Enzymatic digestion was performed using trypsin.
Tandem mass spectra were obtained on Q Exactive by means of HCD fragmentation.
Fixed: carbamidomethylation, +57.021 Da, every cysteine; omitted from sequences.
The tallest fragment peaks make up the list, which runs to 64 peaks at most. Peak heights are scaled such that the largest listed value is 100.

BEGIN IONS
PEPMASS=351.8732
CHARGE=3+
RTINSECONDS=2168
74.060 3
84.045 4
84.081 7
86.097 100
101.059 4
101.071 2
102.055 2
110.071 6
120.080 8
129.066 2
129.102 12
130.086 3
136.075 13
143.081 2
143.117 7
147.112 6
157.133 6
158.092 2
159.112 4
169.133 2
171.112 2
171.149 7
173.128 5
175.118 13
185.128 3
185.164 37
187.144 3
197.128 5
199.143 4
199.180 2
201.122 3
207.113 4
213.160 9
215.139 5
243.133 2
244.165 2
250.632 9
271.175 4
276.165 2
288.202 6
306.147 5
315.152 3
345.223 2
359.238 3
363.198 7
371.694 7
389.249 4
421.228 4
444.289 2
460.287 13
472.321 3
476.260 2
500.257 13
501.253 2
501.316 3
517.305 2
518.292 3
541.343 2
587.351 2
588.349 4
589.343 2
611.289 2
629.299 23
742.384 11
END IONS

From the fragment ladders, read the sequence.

Neutral mass 1052.598 Da (precursor m/z 351.8732, 3+).

Here is the y series, read from the C-terminus and starting from water plus a proton (19.018):
y1 175.118: +156.100 = R
y2 276.165: +101.047 = T
y3 363.198: +87.033 = S
y4 500.257: +137.059 = H
y5 629.299: +129.042 = E
y6 742.384: +113.085 = L/I
Spacing between the final y ion and MH+: 311.22 = unidentified residues

Partial sequence: <311.22>LEHSTR. L is written for L/I.

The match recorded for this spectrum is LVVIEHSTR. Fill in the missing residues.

- LVV: calculated 311.221, observed 311.22
Its calculated mass is 1052.598 Da, and the precursor gives 1052.598.

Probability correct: 0.99
Ions assigned: L/I immonium 86.097; a2 185.164; y5 629.299; y1 175.118; y4 500.257; y6 742.384; y4^2+ 250.632; b2 213.160; int VV-28 171.149; y6^2+ 371.694; y3 363.198; H immonium 110.071; y5-18^2+ 306.147; int IE-28 215.139; y7^2+ 421.228; E-18 immonium 84.045; int VV 199.143; y5^2+ 315.152; T immonium 74.060; y2 276.165; y5-18 611.289; y1-17 158.092; int IE 243.133; E immonium 102.055